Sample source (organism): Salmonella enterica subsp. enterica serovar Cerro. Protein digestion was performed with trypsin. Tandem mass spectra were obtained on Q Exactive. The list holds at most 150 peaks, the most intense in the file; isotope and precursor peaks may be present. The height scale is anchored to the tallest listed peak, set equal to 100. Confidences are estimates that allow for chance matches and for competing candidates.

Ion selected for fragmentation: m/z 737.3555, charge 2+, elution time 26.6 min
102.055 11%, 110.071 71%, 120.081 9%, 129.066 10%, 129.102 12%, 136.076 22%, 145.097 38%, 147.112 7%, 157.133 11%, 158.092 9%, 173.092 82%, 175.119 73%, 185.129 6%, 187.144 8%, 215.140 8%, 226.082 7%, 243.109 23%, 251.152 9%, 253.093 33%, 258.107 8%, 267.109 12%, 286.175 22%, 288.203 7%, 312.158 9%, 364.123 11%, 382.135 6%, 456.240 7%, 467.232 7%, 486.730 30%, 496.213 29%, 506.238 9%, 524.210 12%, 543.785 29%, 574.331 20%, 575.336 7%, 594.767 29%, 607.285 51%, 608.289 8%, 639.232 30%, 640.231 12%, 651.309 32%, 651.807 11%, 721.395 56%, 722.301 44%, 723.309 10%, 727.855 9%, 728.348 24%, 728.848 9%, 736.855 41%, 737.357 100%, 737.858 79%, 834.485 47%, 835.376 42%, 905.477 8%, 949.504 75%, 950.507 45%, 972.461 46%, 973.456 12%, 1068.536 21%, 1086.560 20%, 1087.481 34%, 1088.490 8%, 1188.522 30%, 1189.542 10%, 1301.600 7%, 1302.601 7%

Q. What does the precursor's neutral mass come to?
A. Applying (m/z − 1.00728) × 2 yields 1472.696 Da.

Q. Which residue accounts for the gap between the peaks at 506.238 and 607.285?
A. The residue matching the gap of 101.047 is threonine (T), residue mass 101.048.

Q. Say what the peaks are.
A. 173.092 -> b2; 175.119 -> y1; 110.071 -> imm. H; 607.285 -> y5; 972.461 -> y8; 145.097 -> a2; 1087.481 -> y9; 253.093 -> int DH; 651.309 -> y11++; 486.730 -> y8++; 1188.522 -> y10; 594.767 -> y10++; 728.348 -> parent-H2O++; 286.175 -> b3; 973.456 -> y8 M+1; 102.055 -> imm. E; 157.133 -> int AL-CO; 651.807 -> y11++ M+1; 506.238 -> y4; 728.848 -> parent-H2O++ M+1; 158.092 -> y1-NH3; 1088.490 -> y9 M+1; 187.144 -> int LT-CO; 608.289 -> y5 M+1; 215.140 -> int LT; 1301.600 -> y11; 1302.601 -> y11 M+1; 185.129 -> int AL

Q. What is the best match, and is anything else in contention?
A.
1. TALTDHLDTMAER, probability 99%